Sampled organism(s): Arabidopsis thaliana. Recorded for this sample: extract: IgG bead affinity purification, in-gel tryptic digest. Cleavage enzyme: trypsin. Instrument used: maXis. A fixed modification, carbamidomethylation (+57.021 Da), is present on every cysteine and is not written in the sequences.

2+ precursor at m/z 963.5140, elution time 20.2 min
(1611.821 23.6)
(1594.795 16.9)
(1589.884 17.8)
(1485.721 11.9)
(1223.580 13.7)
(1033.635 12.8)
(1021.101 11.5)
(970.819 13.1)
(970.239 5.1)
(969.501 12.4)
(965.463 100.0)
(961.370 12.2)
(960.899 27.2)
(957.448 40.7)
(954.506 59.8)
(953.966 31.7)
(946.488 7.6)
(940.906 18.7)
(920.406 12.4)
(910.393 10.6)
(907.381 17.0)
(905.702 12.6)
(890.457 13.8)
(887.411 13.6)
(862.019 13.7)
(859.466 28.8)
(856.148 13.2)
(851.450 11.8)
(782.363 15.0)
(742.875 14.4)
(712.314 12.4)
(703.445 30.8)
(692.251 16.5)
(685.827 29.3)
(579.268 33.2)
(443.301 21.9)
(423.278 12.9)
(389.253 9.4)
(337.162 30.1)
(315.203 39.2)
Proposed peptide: AHQNQTTNQTVFLKPAK
Estimated probability: 99%
Also possible: n/a
PTMs: none
Theoretical neutral mass: 1925.0119 Da
Precursor mass error: +0.8 ppm
Matched intensity: 43%
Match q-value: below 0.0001
Order not shown by the fragments: A1-H2, N4-Q5, T6-V11, P15-A16
Ions assigned: y3 = 315.20, b3 = 337.16, internal-FLK = 389.25, y4 = 443.30, b5 = 579.27, b12^2+ = 685.83, y6 = 703.45, y15^2+ = 859.47, b16^2+ = 890.46, parent-H2O^2+ = 954.51, b11 = 1223.58, y14 = 1589.88, b14-NH3 = 1594.80, b14 = 1611.82